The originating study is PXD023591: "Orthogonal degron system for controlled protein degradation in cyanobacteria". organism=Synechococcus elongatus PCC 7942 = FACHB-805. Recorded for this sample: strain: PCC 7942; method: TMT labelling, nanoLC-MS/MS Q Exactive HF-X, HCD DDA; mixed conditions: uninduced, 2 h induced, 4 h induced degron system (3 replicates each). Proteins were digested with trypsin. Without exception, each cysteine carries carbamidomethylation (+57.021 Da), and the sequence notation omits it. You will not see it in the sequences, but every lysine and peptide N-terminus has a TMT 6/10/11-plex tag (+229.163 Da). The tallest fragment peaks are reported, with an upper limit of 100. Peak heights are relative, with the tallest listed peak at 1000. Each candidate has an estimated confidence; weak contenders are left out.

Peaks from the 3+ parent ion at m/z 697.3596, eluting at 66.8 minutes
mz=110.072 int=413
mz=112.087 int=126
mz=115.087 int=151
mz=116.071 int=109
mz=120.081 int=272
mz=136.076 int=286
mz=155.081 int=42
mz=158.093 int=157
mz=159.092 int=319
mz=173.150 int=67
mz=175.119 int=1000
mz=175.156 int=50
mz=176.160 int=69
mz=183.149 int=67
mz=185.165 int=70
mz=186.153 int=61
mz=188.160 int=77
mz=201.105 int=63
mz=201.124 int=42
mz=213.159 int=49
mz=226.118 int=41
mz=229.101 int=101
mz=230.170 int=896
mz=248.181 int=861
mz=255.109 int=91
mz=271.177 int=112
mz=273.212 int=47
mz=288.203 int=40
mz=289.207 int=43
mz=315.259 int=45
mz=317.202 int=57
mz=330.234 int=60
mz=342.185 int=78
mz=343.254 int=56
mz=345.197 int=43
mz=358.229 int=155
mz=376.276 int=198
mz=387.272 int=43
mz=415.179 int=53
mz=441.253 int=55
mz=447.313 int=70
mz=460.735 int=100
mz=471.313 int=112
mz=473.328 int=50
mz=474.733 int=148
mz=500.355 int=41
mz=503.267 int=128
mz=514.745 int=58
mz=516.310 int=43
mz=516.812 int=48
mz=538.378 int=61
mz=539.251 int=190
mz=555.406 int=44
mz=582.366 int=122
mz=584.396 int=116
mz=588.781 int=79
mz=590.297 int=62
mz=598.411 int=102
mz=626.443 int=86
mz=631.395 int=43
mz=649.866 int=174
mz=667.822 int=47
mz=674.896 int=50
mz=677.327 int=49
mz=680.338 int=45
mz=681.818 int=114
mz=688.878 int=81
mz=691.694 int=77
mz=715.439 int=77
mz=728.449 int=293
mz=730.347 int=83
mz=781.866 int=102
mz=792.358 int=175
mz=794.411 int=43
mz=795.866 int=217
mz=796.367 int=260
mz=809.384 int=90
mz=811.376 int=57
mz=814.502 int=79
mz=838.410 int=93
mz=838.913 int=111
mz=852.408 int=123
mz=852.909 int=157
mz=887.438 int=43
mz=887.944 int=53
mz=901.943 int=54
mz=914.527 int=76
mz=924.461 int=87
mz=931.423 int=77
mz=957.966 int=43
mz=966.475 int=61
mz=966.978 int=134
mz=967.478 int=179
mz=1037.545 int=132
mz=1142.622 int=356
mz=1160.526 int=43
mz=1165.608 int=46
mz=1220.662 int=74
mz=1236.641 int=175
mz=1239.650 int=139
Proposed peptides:
* SGESSDRPMWPMIVLR [99%]
Theoretical neutral mass: 2089.0652 Da
Error: -3.9 ppm
Intensity explained: 47%
Bonds covered: 13 of 15
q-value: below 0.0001
Protein match: Probable phosphoketolase (Synpcc7942_2080, Q31LF9)
Residues: 275-290
Measured neutral mass: 2089.057 Da
Residues the ladder does not order: G2-E3, P8-M9
Matched peaks:
y1: 175.119
cleaved tag: 230.170
y9: 1142.622
immonium W: 159.092
y6: 728.449
b12++ M+1: 796.367
b12++: 795.866
b6: 792.358
y10++: 649.866
b13++ M+1: 852.909
y1-NH3: 158.093
b7++: 474.733
b3: 503.267
immonium R-NH3: 112.087
b13++: 852.408
b10++: 681.818
y2-NH3: 271.177
b11++: 730.347
b9++: 588.781
internal-PMI: 342.185
b7-NH3: 931.423
y7: 914.527
b4: 590.297
b8-NH3++: 514.745
b1: 317.202
internal-PMIV: 441.253
b14++: 901.943
y15++ M+1: 887.944
internal-PMW: 415.179
b5: 677.327
y5: 631.395
y3: 387.272
y13++: 794.411
a1: 289.207
y15++: 887.438
y4: 500.355
y2: 288.203